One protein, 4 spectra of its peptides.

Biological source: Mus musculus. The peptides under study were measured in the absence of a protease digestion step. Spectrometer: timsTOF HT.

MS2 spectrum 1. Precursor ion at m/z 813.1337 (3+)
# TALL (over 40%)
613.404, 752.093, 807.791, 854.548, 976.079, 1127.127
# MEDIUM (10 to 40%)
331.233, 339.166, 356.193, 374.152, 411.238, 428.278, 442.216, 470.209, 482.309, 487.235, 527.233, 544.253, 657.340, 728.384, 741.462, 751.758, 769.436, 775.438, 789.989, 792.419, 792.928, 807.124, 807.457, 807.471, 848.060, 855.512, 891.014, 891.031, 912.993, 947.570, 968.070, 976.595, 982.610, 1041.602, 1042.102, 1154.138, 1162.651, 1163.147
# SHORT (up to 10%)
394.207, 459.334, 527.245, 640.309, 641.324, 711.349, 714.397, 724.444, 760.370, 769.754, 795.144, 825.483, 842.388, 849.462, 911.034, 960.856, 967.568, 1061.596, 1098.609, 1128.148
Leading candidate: IAGNMGLAMKLQNLQLQPGKAKL (99%)
Assigned peaks: y(3) at 331.233, b(4)-NH3 at 339.166, b(4) at 356.193, int AGNM at 374.152, int QPGK at 411.238, y(4) at 459.334, b(5)-NH3 at 470.209, int PGKAK at 482.309, b(5) at 487.235, b(6)-NH3 at 527.233, b(6) at 544.253, y(6) at 613.404, b(7)-NH3 at 640.309, b(7) at 657.340, b(8)-NH3 at 711.349, y(7)-NH3 at 724.444, b(8) at 728.384, y(7) at 741.462, y(21) 3+ at 751.758, y(21) 3+ isotope at 752.093, y(22) 3+ at 775.438, y(14) 2+ at 789.989, b(15) 2+ at 792.419, parent-H2O 3+ at 807.124, parent-NH3 3+ at 807.457, parent-NH3 3+ isotope at 807.791, b(9)-NH3 at 842.388, y(8) at 854.548, y(15) 2+ at 855.512, y(16) 2+ at 891.031, b(17) 2+ at 912.993, y(17) 2+ at 947.570, y(18)-NH3 2+ at 967.568, y(18)-NH3 2+ isotope at 968.070, y(18) 2+ at 976.079, y(9) at 982.610, y(19) 2+ at 1041.602, y(19) 2+ isotope at 1042.102, y(20) 2+ at 1098.609, y(21) 2+ at 1127.127, y(22)-NH3 2+ at 1154.138, y(22) 2+ at 1162.651, y(22) 2+ isotope at 1163.147

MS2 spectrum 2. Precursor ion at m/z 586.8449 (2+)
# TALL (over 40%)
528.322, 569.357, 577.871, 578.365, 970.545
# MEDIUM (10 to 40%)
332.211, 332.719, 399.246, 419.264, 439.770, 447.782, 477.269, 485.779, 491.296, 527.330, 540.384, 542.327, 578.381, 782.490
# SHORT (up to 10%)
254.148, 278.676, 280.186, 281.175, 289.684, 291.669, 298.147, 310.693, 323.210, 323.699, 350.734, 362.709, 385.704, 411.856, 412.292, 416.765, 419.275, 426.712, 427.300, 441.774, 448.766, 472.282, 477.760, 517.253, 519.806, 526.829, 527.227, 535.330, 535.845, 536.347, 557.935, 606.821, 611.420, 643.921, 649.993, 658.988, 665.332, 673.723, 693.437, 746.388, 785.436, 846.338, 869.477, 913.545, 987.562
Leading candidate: GKLKIAGNMGLA (99%)
Assigned peaks: b(4) at 427.300, b(10)-NH3 2+ at 477.269, b(10) 2+ at 485.779, b(5) at 540.384, b(11) 2+ at 542.327, b(6) at 611.420, y(8) at 746.388, b(8) at 782.490, b(9) at 913.545, b(10) at 970.545, y(10) at 987.562

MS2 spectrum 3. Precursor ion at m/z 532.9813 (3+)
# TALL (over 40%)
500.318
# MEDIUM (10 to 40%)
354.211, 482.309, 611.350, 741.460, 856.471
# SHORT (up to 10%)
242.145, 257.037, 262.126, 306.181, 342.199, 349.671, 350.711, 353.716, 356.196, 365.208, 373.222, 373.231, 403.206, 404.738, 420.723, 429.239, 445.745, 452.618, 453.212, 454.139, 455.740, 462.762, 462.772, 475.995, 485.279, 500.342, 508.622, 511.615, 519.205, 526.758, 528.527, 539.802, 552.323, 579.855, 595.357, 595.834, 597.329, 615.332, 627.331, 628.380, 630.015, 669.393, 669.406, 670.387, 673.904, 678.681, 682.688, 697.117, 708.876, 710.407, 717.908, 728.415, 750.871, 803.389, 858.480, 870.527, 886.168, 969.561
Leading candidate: MKLQNLQLQPGKAK (99%)
Assigned peaks: b(4)-H2O 2+ at 242.145, y(6)-NH3 2+ at 306.181, b(3)-NH3 at 356.196, b(3) at 373.231, b(8) 2+ at 485.279, y(5) at 500.318, b(5)-H2O at 597.329, y(6)-NH3 at 611.350, b(5) at 615.332, y(6) at 628.380, y(12) 2+ at 669.393, b(6)-H2O at 710.407, b(6) at 728.415, y(7) at 741.460, b(7) at 856.471, b(8) at 969.561

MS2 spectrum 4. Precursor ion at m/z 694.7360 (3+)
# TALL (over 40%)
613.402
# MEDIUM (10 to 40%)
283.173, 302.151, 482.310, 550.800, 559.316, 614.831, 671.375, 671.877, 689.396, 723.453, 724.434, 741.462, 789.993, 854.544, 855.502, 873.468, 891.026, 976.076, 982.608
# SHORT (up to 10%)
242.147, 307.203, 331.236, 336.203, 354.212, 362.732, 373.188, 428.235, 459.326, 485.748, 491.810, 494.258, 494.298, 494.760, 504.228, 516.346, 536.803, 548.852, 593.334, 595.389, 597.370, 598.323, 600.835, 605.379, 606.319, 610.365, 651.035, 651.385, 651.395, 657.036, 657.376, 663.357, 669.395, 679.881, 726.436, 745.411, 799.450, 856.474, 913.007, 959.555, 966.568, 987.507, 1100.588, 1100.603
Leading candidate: MGLAMKLQNLQLQPGKAKL (99%)
Assigned peaks: b(3) at 302.151, y(6) 2+ at 307.203, y(3) at 331.236, int PGKA at 354.212, b(4) at 373.188, b(8)-H2O 2+ at 428.235, y(4) at 459.326, int PGKAK at 482.310, b(9)-NH3 2+ at 485.748, y(9) 2+ at 491.810, b(9) 2+ at 494.258, b(9) 2+ isotope at 494.760, b(5) at 504.228, y(5) at 516.346, b(10) 2+ at 550.800, y(11) 2+ at 605.379, b(11)-NH3 2+ at 606.319, y(6) at 613.402, b(11) 2+ at 614.831, y(12) 2+ at 669.395, b(12) 2+ at 671.375, b(12) 2+ isotope at 671.877, y(7)-NH3 at 724.434, y(7) at 741.462, b(7) at 745.411, y(14) 2+ at 789.993, y(8) at 854.544, y(15) 2+ at 855.502, b(8) at 873.468, y(16) 2+ at 891.026, y(18) 2+ at 976.076, y(9) at 982.608, b(9) at 987.507, b(10) at 1100.603

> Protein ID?
Sterol carrier protein 2 (Scp2, P32020).

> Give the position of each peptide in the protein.
GKLKIAGNMGLA (521-532), IAGNMGLAMKLQNLQLQPGKAKL (525-547), MGLAMKLQNLQLQPGKAKL (529-547), MKLQNLQLQPGKAK (533-546).

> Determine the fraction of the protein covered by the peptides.
27 of 547 residues (5%).